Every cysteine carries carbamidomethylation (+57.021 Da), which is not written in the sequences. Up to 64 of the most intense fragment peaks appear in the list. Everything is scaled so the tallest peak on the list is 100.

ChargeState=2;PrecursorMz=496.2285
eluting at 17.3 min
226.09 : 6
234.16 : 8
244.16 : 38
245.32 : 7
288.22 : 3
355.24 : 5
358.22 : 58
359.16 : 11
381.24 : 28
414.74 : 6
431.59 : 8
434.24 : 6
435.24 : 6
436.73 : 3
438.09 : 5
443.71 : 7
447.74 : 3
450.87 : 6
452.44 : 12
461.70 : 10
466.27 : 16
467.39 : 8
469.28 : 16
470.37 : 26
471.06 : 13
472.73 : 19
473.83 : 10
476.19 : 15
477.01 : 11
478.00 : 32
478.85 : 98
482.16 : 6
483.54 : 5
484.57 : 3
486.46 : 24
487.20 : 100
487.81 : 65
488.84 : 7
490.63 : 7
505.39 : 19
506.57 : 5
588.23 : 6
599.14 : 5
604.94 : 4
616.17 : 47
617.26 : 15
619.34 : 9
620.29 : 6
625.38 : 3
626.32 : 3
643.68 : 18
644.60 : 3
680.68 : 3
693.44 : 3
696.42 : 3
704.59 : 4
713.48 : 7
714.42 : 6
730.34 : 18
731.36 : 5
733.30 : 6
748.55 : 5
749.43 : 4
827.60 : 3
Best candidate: ENENFNPK - 0.99
Calculated monoisotopic mass: 990.4407 Da; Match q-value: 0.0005; Precursor neutral mass: 990.442 Da; Stretches of unproven order: E1-E3, P7-K8
Peak annotations: 244.16 -> y_2, 355.24 -> b_3-H2O, 358.22 -> y_3, 359.16 -> y_3 isotope, 469.28 -> b_4-H2O, 505.39 -> y_4, 506.57 -> y_4 isotope, 616.17 -> b_5-H2O, 619.34 -> y_5, 730.34 -> b_6-H2O or y_6-H2O

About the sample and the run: Biological source: Eubacterium limosum. Recorded for this sample: strain: ATCC 8486; material: cells; medium: defined medium with 50 mM proline betaine; treatment: growth substrate proline betaine. Digested with trypsin. Instrument of acquisition: Orbitrap Fusion. Fragment tolerance: 0.5 m/z.